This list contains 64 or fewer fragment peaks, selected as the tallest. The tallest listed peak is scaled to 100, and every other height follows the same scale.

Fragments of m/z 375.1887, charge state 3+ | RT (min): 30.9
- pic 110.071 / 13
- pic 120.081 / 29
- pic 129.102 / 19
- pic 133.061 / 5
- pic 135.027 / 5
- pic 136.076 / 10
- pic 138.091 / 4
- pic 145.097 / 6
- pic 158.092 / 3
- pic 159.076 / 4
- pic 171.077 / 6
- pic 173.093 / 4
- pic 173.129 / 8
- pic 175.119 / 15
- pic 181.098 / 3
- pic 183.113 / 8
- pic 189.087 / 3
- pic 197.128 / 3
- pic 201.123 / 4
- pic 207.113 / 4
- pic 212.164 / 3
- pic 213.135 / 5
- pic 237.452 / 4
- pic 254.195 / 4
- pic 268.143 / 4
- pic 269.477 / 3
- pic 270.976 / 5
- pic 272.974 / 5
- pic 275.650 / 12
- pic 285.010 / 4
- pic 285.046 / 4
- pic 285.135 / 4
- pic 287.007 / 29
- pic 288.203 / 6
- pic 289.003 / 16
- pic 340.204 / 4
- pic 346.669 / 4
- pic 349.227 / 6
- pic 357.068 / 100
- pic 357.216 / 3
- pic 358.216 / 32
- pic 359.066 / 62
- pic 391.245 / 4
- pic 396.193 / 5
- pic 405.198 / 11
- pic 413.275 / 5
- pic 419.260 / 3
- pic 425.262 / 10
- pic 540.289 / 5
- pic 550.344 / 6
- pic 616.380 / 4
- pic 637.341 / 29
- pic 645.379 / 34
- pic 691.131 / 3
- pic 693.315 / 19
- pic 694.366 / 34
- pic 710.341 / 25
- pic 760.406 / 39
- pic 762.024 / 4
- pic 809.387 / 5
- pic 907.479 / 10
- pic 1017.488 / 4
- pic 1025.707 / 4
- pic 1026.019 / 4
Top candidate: NSIDGPDHLR (near certain)
Chemical formula: C46H74N16O17; Calculated mass: 1122.5418 Da; Share of listed intensity explained: 19%; Bonds covered: 7 of 9; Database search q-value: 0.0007; Species: Homo sapiens; Stretches of unproven order: N1-I3
Peak assignments:
ion	m/z
y1	175.119
y2	288.203
y3	425.262
y3 2+	213.135
y4	540.289
y5	637.341
y6	694.366
y7	809.387
y7 2+	405.198
y1-NH3	158.092
y7-H2O 2+	396.193
imm. H	110.071

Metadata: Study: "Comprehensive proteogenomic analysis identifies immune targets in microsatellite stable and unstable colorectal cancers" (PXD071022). The biological source of the sample is Homo sapiens. Conditions of this sample: material: primary tumor tissue (colon); clinical group: colorectal adenocarcinoma; extract: HLA class I peptides (W6/32 immunoprecipitation). Digestion protocol: none (no protease). Spectra were acquired on Orbitrap Ascend.